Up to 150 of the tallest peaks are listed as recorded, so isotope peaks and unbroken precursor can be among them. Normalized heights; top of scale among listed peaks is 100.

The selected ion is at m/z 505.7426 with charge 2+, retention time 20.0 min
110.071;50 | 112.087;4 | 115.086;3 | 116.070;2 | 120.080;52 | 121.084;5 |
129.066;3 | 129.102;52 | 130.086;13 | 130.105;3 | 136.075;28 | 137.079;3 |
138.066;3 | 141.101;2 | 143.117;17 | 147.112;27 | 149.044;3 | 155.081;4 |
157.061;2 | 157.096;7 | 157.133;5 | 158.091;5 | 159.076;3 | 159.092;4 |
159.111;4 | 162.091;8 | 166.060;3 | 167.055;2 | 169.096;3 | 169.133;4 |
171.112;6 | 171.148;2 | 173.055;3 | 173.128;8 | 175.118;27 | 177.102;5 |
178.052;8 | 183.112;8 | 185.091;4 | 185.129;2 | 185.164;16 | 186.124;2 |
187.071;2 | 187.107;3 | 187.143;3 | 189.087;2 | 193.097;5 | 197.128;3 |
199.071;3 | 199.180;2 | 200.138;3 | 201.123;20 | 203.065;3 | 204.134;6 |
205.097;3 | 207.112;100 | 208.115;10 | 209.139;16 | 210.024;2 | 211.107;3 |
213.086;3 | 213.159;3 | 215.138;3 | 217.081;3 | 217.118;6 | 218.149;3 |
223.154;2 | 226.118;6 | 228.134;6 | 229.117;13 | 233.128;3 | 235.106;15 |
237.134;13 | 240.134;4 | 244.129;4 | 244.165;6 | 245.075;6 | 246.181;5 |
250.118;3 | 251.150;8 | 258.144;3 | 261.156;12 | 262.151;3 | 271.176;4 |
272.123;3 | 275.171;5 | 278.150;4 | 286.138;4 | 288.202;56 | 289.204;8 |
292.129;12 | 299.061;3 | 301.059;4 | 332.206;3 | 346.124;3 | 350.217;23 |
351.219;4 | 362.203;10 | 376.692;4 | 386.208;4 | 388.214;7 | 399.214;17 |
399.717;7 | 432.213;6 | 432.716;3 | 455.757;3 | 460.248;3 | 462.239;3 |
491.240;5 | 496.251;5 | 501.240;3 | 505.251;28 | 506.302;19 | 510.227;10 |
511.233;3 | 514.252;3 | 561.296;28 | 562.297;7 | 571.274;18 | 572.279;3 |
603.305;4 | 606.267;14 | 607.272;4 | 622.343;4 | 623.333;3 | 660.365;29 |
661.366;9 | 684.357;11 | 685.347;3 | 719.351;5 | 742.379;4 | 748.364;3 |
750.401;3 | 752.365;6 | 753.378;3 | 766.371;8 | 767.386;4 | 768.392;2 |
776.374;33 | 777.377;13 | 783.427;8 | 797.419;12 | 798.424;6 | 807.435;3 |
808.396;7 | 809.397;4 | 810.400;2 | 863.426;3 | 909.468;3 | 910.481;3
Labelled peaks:
120.080  immonium F
121.084  immonium F iso1
129.102  y1-H2O
130.086  y1-NH3
130.105  y1-H2O iso1
147.112  y1
207.112  a2
208.115  a2 iso1
235.106  b2
244.129  y2-NH3
261.156  y2
286.138  internal GID
292.129  b3
346.124  internal DET
362.203  y3
491.240  y4
606.267  y5
607.272  y5 iso1
719.351  y6
776.374  y7
777.377  y7 iso1
Rank 1: SFGIDETNK 99%
Formula: C43H67N11O17
Calculated mass: 1009.4716 Da
Mass error: -1.0 ppm
Intensity explained: 31%
Measured neutral mass: 1009.471 Da

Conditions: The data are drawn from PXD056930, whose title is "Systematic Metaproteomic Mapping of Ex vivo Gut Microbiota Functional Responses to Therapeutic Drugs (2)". Sample conditions: organism: human gut metagenome; material: feces (ex vivo cultured gut microbiota). Digestion protease: trypsin. MS2 spectra: HCD, acquired on Orbitrap Exploris 480.